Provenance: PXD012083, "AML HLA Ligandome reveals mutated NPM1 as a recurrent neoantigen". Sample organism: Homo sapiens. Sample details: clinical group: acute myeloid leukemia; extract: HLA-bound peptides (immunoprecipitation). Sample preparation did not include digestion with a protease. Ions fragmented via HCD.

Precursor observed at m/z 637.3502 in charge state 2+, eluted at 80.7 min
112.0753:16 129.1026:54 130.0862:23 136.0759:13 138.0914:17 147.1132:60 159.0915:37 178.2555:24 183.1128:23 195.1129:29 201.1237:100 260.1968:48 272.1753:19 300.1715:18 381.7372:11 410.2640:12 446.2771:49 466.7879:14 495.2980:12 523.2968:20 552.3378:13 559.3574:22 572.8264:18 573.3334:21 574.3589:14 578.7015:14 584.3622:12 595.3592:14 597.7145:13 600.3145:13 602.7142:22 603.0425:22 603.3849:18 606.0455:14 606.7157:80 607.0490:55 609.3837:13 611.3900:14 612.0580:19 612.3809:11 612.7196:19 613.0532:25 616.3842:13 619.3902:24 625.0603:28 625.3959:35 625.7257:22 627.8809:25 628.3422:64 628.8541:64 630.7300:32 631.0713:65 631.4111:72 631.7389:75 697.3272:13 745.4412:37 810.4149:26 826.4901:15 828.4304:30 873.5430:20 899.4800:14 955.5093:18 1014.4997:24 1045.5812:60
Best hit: EVGDKWIWLK - 99%
PTMs: none | Calculated mass: 1272.6867 Da | Precursor error: -0.6 ppm | Intensity explained: 39% | Bonds covered: 8 of 9
Marked peaks: 147.1132 (y1), 260.1968 (y2), 446.2771 (y3), 559.3574 (y4), 745.4412 (y5), 873.5430 (y6), 1045.5812 (y8), 523.2968 (y8++), 572.8264 (y9++), 828.4304 (b7), 1014.4997 (b8), 129.1026 (y1-H2O), 130.0862 (y1-NH3), 697.3272 (b6-H2O), 810.4149 (b7-H2O), 201.1237 (a2), 628.3422 (prec-H2O++), 159.0915 (immonium W), 573.3334 (y9++ isotope)